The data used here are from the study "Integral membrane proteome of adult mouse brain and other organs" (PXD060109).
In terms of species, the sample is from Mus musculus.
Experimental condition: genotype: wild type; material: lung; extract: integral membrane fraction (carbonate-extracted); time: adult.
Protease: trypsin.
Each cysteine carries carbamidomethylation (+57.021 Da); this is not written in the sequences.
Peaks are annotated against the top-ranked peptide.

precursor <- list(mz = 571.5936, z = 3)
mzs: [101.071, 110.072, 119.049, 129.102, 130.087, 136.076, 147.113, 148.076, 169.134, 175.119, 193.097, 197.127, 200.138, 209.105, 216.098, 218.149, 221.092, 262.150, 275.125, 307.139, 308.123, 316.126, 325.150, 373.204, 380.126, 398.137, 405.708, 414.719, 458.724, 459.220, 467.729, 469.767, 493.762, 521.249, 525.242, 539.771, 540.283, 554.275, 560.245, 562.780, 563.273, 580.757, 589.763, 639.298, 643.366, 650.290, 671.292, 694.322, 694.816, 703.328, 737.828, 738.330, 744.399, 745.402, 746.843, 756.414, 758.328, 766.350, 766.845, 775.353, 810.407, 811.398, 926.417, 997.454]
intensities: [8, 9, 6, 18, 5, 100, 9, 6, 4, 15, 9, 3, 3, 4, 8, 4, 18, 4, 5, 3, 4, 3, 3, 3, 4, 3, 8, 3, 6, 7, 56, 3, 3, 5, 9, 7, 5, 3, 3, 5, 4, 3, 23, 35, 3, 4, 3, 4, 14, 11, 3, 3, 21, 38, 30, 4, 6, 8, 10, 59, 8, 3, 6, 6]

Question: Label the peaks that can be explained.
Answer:
y1 175.119
y2 262.150
y4 521.249
y5 650.290
y7++ 467.729
y8++ 525.242
y9++ 589.763
y10++ 639.298
y11++ 703.328
y12++ 746.843
y13++ 775.353
b2 221.092
b3 308.123
y7-H2O++ 458.724
y7-NH3++ 459.220
y9-H2O++ 580.757
y11-H2O++ 694.322
y11-NH3++ 694.816
y12-NH3++ 738.330
y13-H2O++ 766.350
y13-NH3++ 766.845
a2 193.097
internal-SQ 216.098
imm Q 101.071
imm Y 136.076

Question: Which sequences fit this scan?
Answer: YGSQVEDQRECVSR (prob. 99%)

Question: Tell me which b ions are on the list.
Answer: b2 and b3.

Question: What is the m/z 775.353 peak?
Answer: The identity of the m/z 775.353 peak is y13++: the last 13 residues (GSQVEDQRECVSR), charge 2+.

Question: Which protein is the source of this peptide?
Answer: Insulin-like growth factor 1 receptor (Igf1r, Q60751), residues 870 to 883.

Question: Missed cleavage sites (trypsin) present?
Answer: Missed cleavage count: 1; located after R9.